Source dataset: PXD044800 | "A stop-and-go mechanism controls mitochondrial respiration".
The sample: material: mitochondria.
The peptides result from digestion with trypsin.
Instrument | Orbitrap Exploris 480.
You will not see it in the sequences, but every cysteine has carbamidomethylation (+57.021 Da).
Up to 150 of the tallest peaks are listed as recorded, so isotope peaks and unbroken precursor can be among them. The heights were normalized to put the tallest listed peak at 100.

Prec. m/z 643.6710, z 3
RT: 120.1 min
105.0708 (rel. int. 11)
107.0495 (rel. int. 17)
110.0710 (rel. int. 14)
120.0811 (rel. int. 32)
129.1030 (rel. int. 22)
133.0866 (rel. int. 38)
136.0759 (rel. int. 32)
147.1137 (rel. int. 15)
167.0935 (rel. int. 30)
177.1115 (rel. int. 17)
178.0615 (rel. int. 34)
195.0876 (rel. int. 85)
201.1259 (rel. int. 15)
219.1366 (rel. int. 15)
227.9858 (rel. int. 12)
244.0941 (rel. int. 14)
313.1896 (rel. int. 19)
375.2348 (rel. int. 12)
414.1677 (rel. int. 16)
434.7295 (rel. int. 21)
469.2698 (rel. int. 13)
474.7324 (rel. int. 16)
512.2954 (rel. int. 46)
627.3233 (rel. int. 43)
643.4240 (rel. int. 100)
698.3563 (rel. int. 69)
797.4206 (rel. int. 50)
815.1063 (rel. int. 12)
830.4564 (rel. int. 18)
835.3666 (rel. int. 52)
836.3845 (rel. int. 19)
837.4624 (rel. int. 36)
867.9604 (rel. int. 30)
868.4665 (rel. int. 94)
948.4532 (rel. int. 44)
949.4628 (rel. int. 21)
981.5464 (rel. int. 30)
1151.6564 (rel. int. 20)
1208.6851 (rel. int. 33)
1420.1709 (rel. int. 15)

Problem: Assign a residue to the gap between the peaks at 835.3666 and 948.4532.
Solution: With a residue mass of 113.0841, leucine or isoleucine (L/I) matches the gap of 113.0866.

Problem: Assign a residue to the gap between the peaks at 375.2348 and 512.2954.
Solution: A residue mass of 137.0589, that of histidine (H), matches the observed gap of 137.0606.

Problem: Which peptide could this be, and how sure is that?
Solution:
1. GHPSDNLGGILAVADHLSR (0.99)

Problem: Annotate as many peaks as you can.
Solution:
110.0710,H immonium
167.0935,a2
195.0876,b2
375.2348,y3
434.7295,y8^2+
474.7324,b10^2+
512.2954,y4
627.3233,y5
698.3563,y6
797.4206,y7
835.3666,b9
867.9604,y17^2+
868.4665,y8
948.4532,b10
949.4628,b10 isotope
981.5464,y9
1151.6564,y11
1208.6851,y12

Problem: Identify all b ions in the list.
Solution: b2, b9 and b10.

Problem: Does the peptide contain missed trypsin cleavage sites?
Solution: No.